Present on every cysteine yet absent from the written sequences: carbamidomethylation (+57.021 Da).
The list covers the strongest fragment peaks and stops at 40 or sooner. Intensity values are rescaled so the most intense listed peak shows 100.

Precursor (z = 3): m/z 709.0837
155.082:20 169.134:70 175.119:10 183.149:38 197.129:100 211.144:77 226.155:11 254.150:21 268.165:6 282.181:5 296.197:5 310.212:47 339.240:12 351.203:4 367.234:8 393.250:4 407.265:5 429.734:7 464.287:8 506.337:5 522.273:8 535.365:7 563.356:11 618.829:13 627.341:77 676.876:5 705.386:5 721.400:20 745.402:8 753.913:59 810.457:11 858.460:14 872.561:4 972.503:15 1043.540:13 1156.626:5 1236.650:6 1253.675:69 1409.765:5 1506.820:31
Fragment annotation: 175.12 = y1 +R | 721.40 = y6 | 858.46 = y7 +H | 429.73 = y7^2 | 972.50 = y8 +N | 1043.54 = y9 +A | 522.27 = y9^2 | 1156.63 = y10 +L | 1253.68 = y11 +P | 627.34 = y11^2 | 676.88 = y12^2 +V | 1409.77 = y13 +G | 705.39 = y13^2 | 1506.82 = y14 +P | 753.91 = y14^2 | 810.46 = y15^2 +L | 211.14 = b2 +IP | 310.21 = b3 +V | 407.27 = b4 +P | 506.34 = b5 +V | 872.56 = b9 | 1236.65 = y11-NH3 | 618.83 = y11-NH3^2 | 745.40 = y14-NH3^2 | 183.15 = a2 | 155.08 = int(PG) | 169.13 = int(PV-CO) | 197.13 = int(PV) | 254.15 = int(PGV) | 268.17 = int(LPG) | 282.18 = int(PLA) | 296.20 = int(VPV) | 351.20 = int(PGVP) | 367.23 = int(VLPG) | 393.25 = int(PVPV) | 464.29 = int(PVLPG) | 563.36 = int(PVLPGV)
ID: IPVPVLPGVPLANHGNYIVR
Posterior probability: 0.99
Could also be: none
Modifications: none; Chemical formula: C100H161N27O24; Monoisotopic mass: 2124.2208 Da; Precursor error: +4.0 ppm; Cleavages seen: 14 of 19; From protein: Electron transfer flavoprotein-ubiquinone oxidoreductase, mitochondrial (let-721, Q11190); Observed mass: 2124.229 Da

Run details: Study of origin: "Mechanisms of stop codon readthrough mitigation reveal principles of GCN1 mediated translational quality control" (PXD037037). Organisms in this study: Caenorhabditis elegans and Homo sapiens. Enzyme: trypsin. Mass spectrometer: Q Exactive HF. Fragmentation method: HCD.